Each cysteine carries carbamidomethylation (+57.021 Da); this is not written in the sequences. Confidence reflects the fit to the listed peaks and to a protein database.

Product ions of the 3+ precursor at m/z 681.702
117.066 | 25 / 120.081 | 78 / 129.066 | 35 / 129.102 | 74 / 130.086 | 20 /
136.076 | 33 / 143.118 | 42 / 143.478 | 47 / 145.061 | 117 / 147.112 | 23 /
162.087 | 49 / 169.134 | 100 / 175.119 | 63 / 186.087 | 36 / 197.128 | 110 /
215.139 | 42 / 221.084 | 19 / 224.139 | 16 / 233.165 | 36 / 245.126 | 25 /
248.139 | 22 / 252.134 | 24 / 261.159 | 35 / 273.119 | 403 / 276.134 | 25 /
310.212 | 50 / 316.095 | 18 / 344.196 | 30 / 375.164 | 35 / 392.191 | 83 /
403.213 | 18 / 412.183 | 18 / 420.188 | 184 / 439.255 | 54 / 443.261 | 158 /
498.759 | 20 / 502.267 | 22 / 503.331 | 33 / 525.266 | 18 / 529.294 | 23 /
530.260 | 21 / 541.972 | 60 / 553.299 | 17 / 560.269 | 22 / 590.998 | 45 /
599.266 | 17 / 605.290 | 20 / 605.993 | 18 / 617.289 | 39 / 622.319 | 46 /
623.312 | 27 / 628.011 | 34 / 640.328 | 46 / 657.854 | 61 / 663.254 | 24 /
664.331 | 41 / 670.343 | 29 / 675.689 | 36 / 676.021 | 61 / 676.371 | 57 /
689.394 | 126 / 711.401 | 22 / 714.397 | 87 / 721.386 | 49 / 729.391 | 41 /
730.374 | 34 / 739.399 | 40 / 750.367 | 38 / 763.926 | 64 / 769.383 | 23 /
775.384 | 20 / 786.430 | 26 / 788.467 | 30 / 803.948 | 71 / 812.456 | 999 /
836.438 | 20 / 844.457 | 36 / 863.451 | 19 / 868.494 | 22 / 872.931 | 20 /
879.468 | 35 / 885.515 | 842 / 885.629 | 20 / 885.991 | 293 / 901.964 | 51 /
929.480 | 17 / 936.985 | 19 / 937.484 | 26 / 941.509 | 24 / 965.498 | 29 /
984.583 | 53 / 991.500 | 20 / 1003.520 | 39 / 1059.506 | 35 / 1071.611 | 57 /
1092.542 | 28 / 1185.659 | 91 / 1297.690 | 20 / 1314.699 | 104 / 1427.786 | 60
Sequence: SGQFPVIENSVPVGETKVR [99%]
Mods: none; Formula: C90H147N25O29; Theoretical neutral mass: 2042.0797 Da; Share of listed intensity explained: 73%; Backbone bonds with an ion: 14 of 18; Source protein: Condensin complex subunit capg-1 (capg-1, G5EFJ4); Residues: 648-666; Protein's organism: Caenorhabditis elegans
Labelled peaks: [(812.456, "y15 2+"), (885.515, "y8"), (273.119, "b3"), (885.991, "y16 2+"), (420.188, "b4"), (443.261, "y8 2+"), (689.394, "y6"), (145.061, "b2"), (197.128, "int. PV"), (1314.699, "y12"), (169.134, "int. PV-CO"), (1185.659, "y11"), (714.397, "y13 2+"), (392.191, "a4"), (120.081, "imm(F)"), (803.948, "y15-NH3 2+"), (763.926, "y14 2+"), (175.119, "y1"), (657.854, "y12 2+"), (676.021, "p-NH3 3+"), (1427.786, "y13"), (1071.611, "y10"), (439.255, "int. PVIE"), (984.583, "y9"), (310.212, "int. PVI"), (640.328, "int. PVIENS"), (590.998, "y16 3+"), (729.391, "b7"), (186.087, "int. GQ"), (1059.506, "b10"), (503.331, "y4"), (344.196, "int. FPV"), (788.467, "y7"), (117.066, "a2"), (276.134, "int. QF"), (245.126, "a3"), (941.509, "y17-NH3 2+"), (868.494, "y8-NH3"), (248.139, "int. QF-CO"), (553.299, "int. PVIEN")]

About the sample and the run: Sample: Caenorhabditis elegans. The study asks how the C. elegans dosage compensation condensin IDC is recruited to the X chromosomes and identifies SDC-3 as an adaptor binding the DPY-27 elbow. Purified recombinant condensin IDC subcomplexes and SDC-3 fragments were cross-linked with BS3 and analysed by cross-linking mass spectrometry to support cryo-EM structural modelling. Recombinant proteins cross-linked with 0.5 mM BS3, cross-linked bands excised from SDS-PAGE, in-gel trypsin digest; Vanquish Neo with 50 cm µPAC Neo column, 60 min gradient; Orbitrap Ascend DDA, stepped HCD. Cleavage enzyme: trypsin. Note that the instrument was Orbitrap Ascend.